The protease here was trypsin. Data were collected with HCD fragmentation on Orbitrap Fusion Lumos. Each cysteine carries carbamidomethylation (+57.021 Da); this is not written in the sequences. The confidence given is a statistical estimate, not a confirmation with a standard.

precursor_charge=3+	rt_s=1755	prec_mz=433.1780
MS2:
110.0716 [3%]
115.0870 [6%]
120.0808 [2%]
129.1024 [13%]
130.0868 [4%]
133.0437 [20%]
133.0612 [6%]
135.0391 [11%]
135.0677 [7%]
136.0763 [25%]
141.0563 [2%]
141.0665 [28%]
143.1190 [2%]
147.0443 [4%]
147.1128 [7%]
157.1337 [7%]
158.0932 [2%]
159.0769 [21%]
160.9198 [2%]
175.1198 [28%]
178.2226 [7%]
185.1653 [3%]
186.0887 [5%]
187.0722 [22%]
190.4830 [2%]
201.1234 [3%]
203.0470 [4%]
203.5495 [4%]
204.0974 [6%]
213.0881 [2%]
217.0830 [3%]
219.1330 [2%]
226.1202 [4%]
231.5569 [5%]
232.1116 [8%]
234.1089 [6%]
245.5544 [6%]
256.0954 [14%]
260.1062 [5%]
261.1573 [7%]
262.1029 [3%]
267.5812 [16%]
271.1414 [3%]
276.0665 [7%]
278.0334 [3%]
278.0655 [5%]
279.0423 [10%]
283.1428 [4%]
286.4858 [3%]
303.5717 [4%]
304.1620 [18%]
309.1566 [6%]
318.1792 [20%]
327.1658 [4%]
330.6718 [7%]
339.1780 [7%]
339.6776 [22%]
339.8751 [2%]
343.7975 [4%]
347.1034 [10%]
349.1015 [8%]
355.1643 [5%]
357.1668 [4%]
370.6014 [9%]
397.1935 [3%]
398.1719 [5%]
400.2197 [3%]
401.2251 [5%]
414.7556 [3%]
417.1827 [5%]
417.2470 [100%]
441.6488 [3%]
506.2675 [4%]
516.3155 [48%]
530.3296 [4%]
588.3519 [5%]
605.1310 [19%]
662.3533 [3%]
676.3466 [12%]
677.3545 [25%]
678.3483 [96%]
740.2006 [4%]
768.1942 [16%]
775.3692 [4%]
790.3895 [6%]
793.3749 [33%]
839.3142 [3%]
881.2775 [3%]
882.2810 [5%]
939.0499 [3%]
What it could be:
  NHGQDYLVGNK and an iron(III) ion in place of three protons (+52.911 Da), position not fixed by the fragments, probability 0.90
Explained peaks: 110.0716: immonium H; 129.1024: y1-18; 130.0868: y1-17; 136.0763: immonium Y; 147.1128: y1; 261.1573: y2; 271.1414: internal VGN; 318.1792: y3; 400.2197: y4-17; 417.2470: y4; 530.3296: y5; 605.1310: b5; 740.2006: a6; 768.1942: b6; 881.2775: b7